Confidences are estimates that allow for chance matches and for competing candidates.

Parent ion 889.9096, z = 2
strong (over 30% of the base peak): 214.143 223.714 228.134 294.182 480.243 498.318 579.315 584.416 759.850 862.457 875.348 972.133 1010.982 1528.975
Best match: GK[+42.0106]SDENEDPSVVGEFK
Match probability: 90%
Modified residues: acetylation on K2
Molecular formula: C75H115N19O31
Intensity explained: 44%
Bond coverage: 5 of 15
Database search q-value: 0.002
Organism: Homo sapiens
Measured neutral mass: 1777.805 Da
Marked peaks:
* 228.134 = b2
* 294.182 = y2
* 480.243 = y4
* 579.315 = y5
* 862.457 = y8

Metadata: This one is from Homo sapiens. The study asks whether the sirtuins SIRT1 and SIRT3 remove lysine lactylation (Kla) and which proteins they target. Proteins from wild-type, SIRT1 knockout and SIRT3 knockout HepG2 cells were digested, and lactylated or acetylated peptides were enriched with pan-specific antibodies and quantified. The sample: strain: HepG2; material: cells; health: hepatoblastoma; genotype: wild type; extract: lysine acetylation peptide enrichment (pan anti-Kac). The peptides result from digestion with trypsin. The instrument in this experiment was Q Exactive HF; ions were fragmented by HCD.